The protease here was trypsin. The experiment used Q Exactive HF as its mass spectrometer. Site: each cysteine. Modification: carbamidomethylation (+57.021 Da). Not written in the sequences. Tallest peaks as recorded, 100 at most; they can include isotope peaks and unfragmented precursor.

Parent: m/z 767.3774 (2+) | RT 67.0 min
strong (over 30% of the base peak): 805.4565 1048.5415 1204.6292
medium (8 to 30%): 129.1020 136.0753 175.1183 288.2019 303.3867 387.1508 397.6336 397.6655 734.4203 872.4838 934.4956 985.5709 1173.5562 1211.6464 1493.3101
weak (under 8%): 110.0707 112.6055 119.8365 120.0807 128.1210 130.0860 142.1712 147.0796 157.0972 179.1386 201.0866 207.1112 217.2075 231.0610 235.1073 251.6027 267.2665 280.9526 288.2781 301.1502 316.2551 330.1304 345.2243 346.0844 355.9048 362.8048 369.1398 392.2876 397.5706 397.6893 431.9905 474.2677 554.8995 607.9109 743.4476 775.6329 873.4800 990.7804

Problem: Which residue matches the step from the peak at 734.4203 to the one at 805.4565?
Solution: gap=71.0362; residue=alanine (A); residue mass=71.0371

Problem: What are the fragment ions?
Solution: 175.1183 (y1 +R), 345.2243 (y3 +AV), 474.2677 (y4 +E), 734.4203 (y6 +FL), 805.4565 (y7 +A), 934.4956 (y8 +E), 1048.5415 (y9 +N), 1204.6292 (y11 +GV), 231.0610 (b2 +DD), 330.1304 (b3 +V), 387.1508 (b4 +G), 369.1398 (b4-H2O), 129.1020 (int VG-CO), 157.0972 (int VG), 201.0866 (int EA), 120.0807 (immonium F)

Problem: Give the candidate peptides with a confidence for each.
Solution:
  DDVGVNEAFLEAVR - 99%

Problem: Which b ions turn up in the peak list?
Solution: b2, b3 and b4.